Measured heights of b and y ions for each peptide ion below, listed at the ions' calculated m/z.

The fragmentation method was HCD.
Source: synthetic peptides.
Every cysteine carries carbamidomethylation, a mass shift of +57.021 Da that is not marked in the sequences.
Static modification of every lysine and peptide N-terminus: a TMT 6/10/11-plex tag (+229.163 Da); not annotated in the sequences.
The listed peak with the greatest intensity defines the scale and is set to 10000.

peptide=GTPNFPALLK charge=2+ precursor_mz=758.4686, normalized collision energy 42
* 287.192 5898 b1
* 376.276 9399 y1
* 385.771 200 y5++
* 388.239 10000 b2
* 485.292 100 b3
* 489.360 5298 y2
* 599.335 6401 b4
* 602.444 3000 y3
* 673.481 1400 y4
* 746.403 3899 b5
* 770.534 7798 y5
* 843.456 400 b6
* 914.493 1600 b7
* 917.602 1200 y6
* 1027.577 1000 b8
* 1031.645 300 y7
* 1128.698 1200 y8
* 1140.661 400 b9
* 1229.745 100 y9

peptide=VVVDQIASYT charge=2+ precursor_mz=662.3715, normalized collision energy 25
* 120.066 103 y1
* 283.129 3712 y2
* 329.239 206 b1
* 370.161 618 y3
* 428.307 618 b2
* 441.198 309 y4
* 527.375 1030 b3
* 642.402 1546 b4
* 770.461 10000 b5
* 883.545 3915 b6
* 954.582 5566 b7
* 1041.614 4534 b8

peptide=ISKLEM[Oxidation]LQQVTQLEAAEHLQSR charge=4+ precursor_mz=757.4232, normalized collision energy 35
* 175.119 1400 y1
* 262.151 800 y2
* 320.680 2000 y5++
* 343.254 1300 b1
* 385.201 500 y6++
* 390.210 1600 y3
* 394.276 900 b3++
* 420.720 1100 y7++
* 450.818 1700 b4++
* 456.238 1700 y8++
* 503.294 2500 y4
* 515.339 4399 b5++
* 520.760 700 y9++
* 577.302 900 y10++
* 588.857 7598 b6++
* 640.353 4900 y5
* 645.399 6001 b7++
* 691.855 700 y12++
* 709.428 8901 b8++
* 769.395 3501 y6
* 773.457 10000 b9++
* 822.992 5098 b10++
* 840.432 6201 y7
* 873.515 2900 b11++
* 911.469 8101 y8
* 937.545 2500 b12++
* 994.087 800 b13++
* 1040.512 8301 y9
* 1058.608 2100 b14++
* 1153.596 5000 y10
* 1281.655 2300 y11
* 1382.702 3401 y12
* 1481.771 400 y13

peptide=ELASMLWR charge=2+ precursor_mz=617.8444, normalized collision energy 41
* 175.119 8501 y1
* 359.213 4700 b1
* 361.198 1100 y2
* 472.297 2600 b2
* 474.282 600 y3
* 543.334 3799 b3
* 605.323 500 y4
* 630.366 10000 b4
* 692.355 900 y5
* 761.406 6099 b5
* 763.392 1899 y6
* 874.491 2500 b6
* 876.476 3000 y7